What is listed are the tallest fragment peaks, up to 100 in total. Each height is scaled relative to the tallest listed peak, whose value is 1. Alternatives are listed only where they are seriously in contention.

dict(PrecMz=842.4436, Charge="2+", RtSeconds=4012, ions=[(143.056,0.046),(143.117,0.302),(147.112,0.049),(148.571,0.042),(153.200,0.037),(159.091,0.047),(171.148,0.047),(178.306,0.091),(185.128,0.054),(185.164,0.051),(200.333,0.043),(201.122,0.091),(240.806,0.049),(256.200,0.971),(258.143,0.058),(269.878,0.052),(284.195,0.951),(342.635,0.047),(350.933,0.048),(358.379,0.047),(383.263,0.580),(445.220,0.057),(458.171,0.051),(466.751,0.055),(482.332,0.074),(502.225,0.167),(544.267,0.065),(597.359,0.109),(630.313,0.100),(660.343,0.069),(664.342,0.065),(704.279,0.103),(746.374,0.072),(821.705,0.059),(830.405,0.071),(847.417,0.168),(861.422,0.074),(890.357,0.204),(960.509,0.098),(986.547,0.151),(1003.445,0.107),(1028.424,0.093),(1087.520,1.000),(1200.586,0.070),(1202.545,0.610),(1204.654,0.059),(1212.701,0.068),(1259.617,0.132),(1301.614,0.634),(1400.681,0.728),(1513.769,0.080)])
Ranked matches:
* [Carbamidomethyl]-LLVVDPETDEQLQK | 75%
* another sequence or form | 25%
Marked peaks:
mz,ion
1087.52,y9
256.20,a2
284.20,b2
1400.68,y12
1301.61,y11
1202.55,y10
383.26,b3
143.12,a1
597.36,b5
1513.77,y13
482.33,b4
861.42,y7
544.27,y9 2+
258.14,y2-NH3
147.11,y1

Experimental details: Sample from Homo sapiens. Cleaved with trypsin. Fragmentation: HCD; instrument: Orbitrap Fusion Lumos.